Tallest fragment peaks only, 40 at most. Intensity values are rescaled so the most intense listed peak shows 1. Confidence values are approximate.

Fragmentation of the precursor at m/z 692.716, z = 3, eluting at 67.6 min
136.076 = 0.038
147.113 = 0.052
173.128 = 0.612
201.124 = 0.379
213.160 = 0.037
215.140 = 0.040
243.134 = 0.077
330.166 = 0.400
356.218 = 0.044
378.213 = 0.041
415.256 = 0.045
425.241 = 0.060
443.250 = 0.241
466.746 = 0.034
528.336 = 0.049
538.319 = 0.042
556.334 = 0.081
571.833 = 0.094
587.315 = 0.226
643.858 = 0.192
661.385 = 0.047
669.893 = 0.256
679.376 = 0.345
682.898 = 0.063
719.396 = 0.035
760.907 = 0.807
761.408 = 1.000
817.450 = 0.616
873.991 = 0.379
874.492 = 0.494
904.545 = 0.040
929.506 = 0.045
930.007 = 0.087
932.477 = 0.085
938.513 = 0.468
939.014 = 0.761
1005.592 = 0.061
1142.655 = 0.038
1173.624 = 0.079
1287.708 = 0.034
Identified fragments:
immonium Y 136.076
y1 147.113
a2 173.128
b2 201.124
int. LT 215.140
int. LE 243.134
b3 330.166
int. LEL 356.218
a4 415.256
b4-H2O 425.241
b4 443.250
y8++ 466.746
a5 528.336
b5-H2O 538.319
b5 556.334
y11++ 587.315
y12++ 643.858
y13++ 679.376
b6 719.396
y14++ 760.907
y14++ isotope 761.408
y15++ 817.450
y16++ 873.991
y16++ isotope 874.492
y17-H2O++ 929.506
y17-NH3++ 930.007
y8 932.477
y17++ 938.513
y17++ isotope 939.014
y11 1173.624
Possible sequences: {"SLELLYALGALNN[Deamidated]RGELTK": 0.70, "SLELLYALGALN[Deamidated]NRGELTK": 0.20}
The peaks do not settle the modification site.
From protein: Pre-mRNA-splicing factor ATP-dependent RNA helicase-like protein cdc28 (cdc28, Q10752); Protein's organism: Schizosaccharomyces pombe; Neutral mass: 2075.126 Da

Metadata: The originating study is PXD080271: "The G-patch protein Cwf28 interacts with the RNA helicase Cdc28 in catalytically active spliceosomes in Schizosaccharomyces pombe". Species sampled: Schizosaccharomyces pombe. Recorded for this sample: strain: h- cwf28-TAP::KanMX4; genotype: Cwf28 C-terminally TAP-tagged; material: tandem affinity purification eluate from cells; treatment: bait: Cwf28-TAP; medium: YE + 5S, 32 °C; extract: tandem affinity purification, tryptic digest. The proteins had been digested by trypsin. Spectra from LTQ Orbitrap Elite, fragmentation method HCD.